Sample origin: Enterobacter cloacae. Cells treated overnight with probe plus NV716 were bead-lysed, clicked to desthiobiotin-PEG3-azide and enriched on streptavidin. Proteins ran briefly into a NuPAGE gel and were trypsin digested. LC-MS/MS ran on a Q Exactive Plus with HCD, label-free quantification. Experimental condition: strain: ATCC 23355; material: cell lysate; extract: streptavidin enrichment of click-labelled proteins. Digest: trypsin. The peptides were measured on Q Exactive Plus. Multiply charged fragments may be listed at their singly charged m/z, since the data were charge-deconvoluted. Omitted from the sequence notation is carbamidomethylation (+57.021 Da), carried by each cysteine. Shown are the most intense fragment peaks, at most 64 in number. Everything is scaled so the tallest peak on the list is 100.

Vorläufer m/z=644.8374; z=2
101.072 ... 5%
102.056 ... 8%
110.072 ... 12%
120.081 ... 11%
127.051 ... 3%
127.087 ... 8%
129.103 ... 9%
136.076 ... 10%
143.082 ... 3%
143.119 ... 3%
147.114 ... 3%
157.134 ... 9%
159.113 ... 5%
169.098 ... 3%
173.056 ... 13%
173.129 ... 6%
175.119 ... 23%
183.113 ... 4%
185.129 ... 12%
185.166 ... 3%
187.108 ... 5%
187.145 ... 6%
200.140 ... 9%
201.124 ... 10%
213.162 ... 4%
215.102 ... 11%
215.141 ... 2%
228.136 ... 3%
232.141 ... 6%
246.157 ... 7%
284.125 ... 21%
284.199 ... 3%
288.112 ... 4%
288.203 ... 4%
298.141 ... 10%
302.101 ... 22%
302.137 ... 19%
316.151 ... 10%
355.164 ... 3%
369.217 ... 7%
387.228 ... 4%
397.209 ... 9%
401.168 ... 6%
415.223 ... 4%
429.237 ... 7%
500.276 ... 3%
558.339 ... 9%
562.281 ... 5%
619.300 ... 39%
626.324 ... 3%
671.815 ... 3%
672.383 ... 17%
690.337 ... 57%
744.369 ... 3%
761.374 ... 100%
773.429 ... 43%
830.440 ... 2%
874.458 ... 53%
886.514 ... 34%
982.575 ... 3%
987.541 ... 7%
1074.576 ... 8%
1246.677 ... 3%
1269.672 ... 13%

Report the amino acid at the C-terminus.
Arginine, i.e. R.

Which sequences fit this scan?
  VDSLLAAGCQVR, near certain, 99%

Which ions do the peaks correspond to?
immonium Q = 101.072 | int. AA = 143.082 | int. LA-28 = 157.134 | int. SL-28 = 173.129 | y1 = 175.119 | int. SL-18 = 183.113 | int. LA = 185.129 | a2 = 187.108 | int. QV-28 = 200.140 | int. SL = 201.124 | b2 = 215.102 | int. QV = 228.136 | b3-18 = 284.125 | int. DSL-18 = 298.141 | b3 = 302.137 | int. DSL = 316.151 | a4 = 387.228 | b4-18 = 397.209 | b4 = 415.223 | int. DSLL = 429.237 | y4 = 562.281 | y5 = 619.300 | y6 = 690.337 | y7 = 761.374 | y8 = 874.458 | y9 = 987.541 | y10 = 1074.576

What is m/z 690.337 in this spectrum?
The ion y6 gives the peak at m/z 690.337; it corresponds to the last 6 residues (AGCQVR), charge 1+.

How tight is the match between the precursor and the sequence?
Theory gives m/z 644.8375; the error is then -0.2 ppm.

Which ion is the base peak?
Ion: y7. m/z: 761.374. Corresponds to the last 7 residues (AAGCQVR), charge 1+.

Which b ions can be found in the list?
b2, b3 and b4.